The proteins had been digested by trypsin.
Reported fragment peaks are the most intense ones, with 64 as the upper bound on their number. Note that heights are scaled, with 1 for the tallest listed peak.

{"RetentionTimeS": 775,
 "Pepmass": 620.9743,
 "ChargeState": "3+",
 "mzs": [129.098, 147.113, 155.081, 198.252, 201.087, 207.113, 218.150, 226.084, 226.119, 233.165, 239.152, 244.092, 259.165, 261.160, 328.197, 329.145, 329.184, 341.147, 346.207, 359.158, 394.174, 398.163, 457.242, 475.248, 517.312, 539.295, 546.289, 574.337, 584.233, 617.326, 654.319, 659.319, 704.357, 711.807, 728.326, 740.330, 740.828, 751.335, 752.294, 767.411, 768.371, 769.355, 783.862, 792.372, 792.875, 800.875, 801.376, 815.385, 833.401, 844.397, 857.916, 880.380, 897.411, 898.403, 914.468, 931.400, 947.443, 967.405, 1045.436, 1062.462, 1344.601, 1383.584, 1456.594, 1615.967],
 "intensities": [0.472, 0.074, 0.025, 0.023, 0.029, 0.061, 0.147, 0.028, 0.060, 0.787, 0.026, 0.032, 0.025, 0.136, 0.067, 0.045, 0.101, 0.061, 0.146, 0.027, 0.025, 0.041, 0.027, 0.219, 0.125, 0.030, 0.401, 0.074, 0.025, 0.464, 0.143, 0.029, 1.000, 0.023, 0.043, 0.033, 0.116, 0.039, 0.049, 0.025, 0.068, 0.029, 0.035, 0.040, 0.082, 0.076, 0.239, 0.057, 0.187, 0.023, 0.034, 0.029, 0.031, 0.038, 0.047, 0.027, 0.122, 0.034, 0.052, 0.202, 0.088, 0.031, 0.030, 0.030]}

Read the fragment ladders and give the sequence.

A precursor at m/z 620.9743 with charge 3+ means a neutral mass of 1859.901 Da.

y series read C-terminus first; origin at water plus a proton (19.018):
y1 147.113: +128.095 = K
y2 218.150: +71.037 = A
y3 346.207: +128.057 = Q
y4 475.248: +129.041 = E
y5 546.289: +71.041 = A
y6 617.326: +71.037 = A
y7 704.357: +87.031 = S
y8 833.401: +129.044 = E
y9 947.443: +114.042 = N
y10 1062.462: +115.019 = D
y ion 1344.601: +282.139 = an unread stretch
From the last y ion to the whole peptide (MH+): 516.31 = an unread stretch

The b series is read from the N-terminus and starts from a proton (1.007):
b2 261.160: +260.153 = maybe F + L/I; order not shown
b4 517.312: +256.152 = maybe K + Q; order not shown
b5 574.337: +57.025 = G
b ion 914.468: +340.131 = an unread stretch

b 574.337 plus y 1062.462 differs from the neutral mass plus two protons by 225.12 = maybe P + Q; order not shown

Together the steps give [260.153 Da][256.152 Da]G[225.12 Da]DNESAAEQAK, with each open stretch written as its mass.

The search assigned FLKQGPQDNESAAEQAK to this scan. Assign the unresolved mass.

260.153 Da is FL, whose residues add up to 260.152.
256.152 Da is KQ, whose residues add up to 256.154.
225.12 Da is PQ, whose residues add up to 225.111.
The whole peptide comes to 1859.901 Da, against 1859.901 measured.

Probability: 0.99
Peak identities: 147.113 = y1, 155.081 = int. GP, 201.087 = int. AE, 218.150 = y2, 226.119 = int. PQ, 233.165 = a2, 244.092 = int. QD, 259.165 = b4^2, 261.160 = b2, 328.197 = y3-18, 329.145 = int. AEQ, 329.184 = y3-17, 341.147 = int. PQD, 346.207 = y3, 359.158 = int. ESAA, 457.242 = y4-18, 475.248 = y4, 517.312 = b4, 546.289 = y5, 574.337 = b5, 584.233 = int. PQDNE, 617.326 = y6, 704.357 = y7, 728.326 = y14-17^2, 792.372 = y15-17^2, 800.875 = y15^2, 815.385 = y8-18, 833.401 = y8, 857.916 = b16^2, 914.468 = b8, 947.443 = y9, 1045.436 = y10-17, 1062.462 = y10, 1344.601 = y13